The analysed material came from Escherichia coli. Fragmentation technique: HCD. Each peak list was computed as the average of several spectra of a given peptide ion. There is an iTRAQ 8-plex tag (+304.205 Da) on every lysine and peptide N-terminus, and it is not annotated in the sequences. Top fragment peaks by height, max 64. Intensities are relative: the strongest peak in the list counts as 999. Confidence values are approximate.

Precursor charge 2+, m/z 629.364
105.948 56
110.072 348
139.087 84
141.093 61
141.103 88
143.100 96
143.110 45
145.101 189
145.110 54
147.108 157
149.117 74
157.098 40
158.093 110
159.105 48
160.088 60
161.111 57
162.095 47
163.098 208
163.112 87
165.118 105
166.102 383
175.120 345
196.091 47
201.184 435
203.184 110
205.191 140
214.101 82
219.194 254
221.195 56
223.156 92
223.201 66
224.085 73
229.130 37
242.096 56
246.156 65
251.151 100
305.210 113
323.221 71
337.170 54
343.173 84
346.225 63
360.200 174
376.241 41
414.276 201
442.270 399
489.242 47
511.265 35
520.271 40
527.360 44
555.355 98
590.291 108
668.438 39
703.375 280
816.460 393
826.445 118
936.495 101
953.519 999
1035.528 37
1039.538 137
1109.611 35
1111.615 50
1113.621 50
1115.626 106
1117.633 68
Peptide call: HILTENAR [almost certain, 99%]
PTMs: only the fixed ones
Theoretical neutral mass: 1256.7144 Da
Matched intensity: 35%
Protein's organism: Escherichia coli
Stretches of unproven order: none
Explained peaks: 110.072 -> immonium H; 158.093 -> y1-NH3; 175.120 -> y1; 229.130 -> y2-NH3; 246.156 -> y2; 305.210 -> intact tag; 343.173 -> y3-NH3; 360.200 -> y3; 376.241 -> b4-H2O^2; 414.276 -> a1; 442.270 -> b1; 489.242 -> y4; 527.360 -> a2; 555.355 -> b2; 590.291 -> y5; 668.438 -> b3; 703.375 -> y6; 816.460 -> y7